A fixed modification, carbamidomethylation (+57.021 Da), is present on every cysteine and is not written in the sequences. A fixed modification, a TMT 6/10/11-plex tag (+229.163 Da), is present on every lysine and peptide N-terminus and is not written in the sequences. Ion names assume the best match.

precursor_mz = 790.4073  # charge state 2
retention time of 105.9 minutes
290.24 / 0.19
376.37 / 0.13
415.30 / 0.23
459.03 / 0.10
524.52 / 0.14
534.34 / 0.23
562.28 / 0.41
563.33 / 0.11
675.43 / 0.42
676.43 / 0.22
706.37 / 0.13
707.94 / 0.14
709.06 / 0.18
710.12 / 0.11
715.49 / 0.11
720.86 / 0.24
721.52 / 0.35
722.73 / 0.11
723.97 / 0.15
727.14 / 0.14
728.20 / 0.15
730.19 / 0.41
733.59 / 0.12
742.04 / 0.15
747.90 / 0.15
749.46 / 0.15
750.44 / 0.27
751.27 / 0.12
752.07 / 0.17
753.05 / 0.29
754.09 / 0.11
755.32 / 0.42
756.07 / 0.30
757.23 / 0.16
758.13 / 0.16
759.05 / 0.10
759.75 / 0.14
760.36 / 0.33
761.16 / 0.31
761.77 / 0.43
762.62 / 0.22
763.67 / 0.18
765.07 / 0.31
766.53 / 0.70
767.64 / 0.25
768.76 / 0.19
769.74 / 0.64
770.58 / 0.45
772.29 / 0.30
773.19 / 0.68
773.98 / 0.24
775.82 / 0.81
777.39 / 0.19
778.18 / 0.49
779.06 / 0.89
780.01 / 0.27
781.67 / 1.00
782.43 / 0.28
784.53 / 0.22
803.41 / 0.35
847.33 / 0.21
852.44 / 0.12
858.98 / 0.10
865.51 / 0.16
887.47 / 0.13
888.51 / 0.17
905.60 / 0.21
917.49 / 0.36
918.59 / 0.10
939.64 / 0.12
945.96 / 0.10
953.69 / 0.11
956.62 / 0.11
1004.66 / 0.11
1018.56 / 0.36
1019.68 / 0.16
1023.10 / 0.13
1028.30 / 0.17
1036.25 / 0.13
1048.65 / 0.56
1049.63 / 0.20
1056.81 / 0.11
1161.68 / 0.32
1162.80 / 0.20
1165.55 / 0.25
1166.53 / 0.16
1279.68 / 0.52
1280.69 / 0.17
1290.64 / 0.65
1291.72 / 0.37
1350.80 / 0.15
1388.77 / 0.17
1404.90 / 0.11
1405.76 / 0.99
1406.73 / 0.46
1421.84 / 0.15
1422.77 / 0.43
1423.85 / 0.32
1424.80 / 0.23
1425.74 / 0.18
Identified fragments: y2 +DR 290.24; y6 777.39; y8 +LQ 1018.56; y9 +F 1165.55; y10 +N 1279.68; b2 +AN 415.30; b3 +F 562.28; b4 +L 675.43; b5 +Q 803.41; b6 +N 917.49; b7 +M 1048.65; b8 +I 1161.68; b9 +E 1290.64; b10 +D 1405.76; y7-H2O 887.47; b10-NH3 1388.77; a3 534.34; prec-H2O++ 781.67; b3 iso1 563.33; b4 iso1 676.43; b6 iso1 918.59; y8 iso1 1019.68; b7 iso1 1049.63; b8 iso1 1162.80; y9 iso1 1166.53; y10 iso1 1280.69; b9 iso1 1291.72; b10 iso1 1406.73
Top candidate: ANFLQNMIEDR, near certain, 99%
Mods: only the fixed ones
Error: -1.7 ppm
Intensity explained: 36%
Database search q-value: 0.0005
Neutral mass: 1578.800 Da

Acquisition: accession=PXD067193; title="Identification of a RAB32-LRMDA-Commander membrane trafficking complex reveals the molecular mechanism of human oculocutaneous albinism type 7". Organism of origin: Homo sapiens. The sample: material: GFP-trap pulldown from cultured cells; treatment: GFP-trap pull-down; method: TMT 10plex, high-pH fractionated, SPS-MS3, Proteome Discoverer result file. Cleavage enzyme: trypsin. Acquired with CID fragmentation. Fragment tolerance: 0.5 m/z.